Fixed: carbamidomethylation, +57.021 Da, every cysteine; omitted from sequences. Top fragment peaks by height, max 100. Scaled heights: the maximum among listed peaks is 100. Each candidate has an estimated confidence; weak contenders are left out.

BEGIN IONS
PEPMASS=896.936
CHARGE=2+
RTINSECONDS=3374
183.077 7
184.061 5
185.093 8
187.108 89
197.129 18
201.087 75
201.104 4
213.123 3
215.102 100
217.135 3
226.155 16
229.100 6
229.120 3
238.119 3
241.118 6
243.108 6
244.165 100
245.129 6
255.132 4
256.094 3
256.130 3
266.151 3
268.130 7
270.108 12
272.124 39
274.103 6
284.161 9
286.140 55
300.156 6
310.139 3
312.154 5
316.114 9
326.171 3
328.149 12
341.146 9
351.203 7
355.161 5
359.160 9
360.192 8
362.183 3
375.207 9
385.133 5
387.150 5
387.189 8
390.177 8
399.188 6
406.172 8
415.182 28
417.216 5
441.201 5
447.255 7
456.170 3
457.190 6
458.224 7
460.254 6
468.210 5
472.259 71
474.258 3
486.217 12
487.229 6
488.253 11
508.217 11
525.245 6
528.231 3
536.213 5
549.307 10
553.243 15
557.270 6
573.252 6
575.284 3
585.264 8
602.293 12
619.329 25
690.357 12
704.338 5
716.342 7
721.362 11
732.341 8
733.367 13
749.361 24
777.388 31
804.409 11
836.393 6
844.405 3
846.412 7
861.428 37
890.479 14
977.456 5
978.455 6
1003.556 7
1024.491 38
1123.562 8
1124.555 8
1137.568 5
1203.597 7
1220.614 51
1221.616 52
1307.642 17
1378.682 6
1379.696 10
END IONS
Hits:
1) DVAEASPVYGANFPMPK 99%
Modifications: none | Matched intensity: 74% | Bonds covered: 14 of 16 | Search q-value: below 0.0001 | Source protein: 40S ribosomal protein S26 (LMXM_28_0540, E9AZL5) | Taxon: Leishmania mexicana | Measured neutral mass: 1791.857 Da | Residues the ladder does not order: D1-V2, P16-K17
Annotation:
internal-AE-H2O 183.077
internal-SP 185.093
a2 187.108
internal-PV 197.129
internal-AE 201.087
internal-PM-CO 201.104
b2 215.102
internal-FP-CO 217.135
y2-H2O 226.155
internal-PM 229.100
internal-ASP-H2O 238.119
internal-GAN 243.108
y2 244.165
internal-FP 245.129
internal-ASP 256.130
internal-SPV-H2O 266.151
b3-H2O 268.130
internal-AEA 272.124
internal-SPV 284.161
b3 286.140
internal-VAE 300.156
internal-PVY 360.192
y3 375.207
a4 387.189
internal-GANF 390.177
internal-YGAN 406.172
b4 415.182
internal-PVYG 417.216
a5 458.224
b5-H2O 468.210
y4 472.259
b5 486.217
internal-PVYGA 488.253
b6 573.252
internal-PVYGAN 602.293
y5 619.329
y6-NH3 716.342
y6 733.367
y7 804.409
y8-NH3 844.405
y8 861.428
y9 1024.491
y10 1123.562
y10 M+1 1124.555
y11-NH3 1203.597
y11 1220.614
y11 M+1 1221.616
y12 1307.642
y13 1378.682
y13 M+1 1379.696

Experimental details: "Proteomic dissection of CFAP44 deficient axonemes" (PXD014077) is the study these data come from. Source species: Leishmania mexicana MHOM/GT/2001/U1103. Sample details: strain: MHOM/GT/2001/U1103 Cas9 T7; material: flagellar skeletons (axonemes) of promastigotes; genotype: parental (Cas9 T7); extract: detergent- and salt-insoluble flagellar skeleton fraction. For digestion, trypsin was used. The fragmentation method was HCD, and the measurements were made on Q Exactive.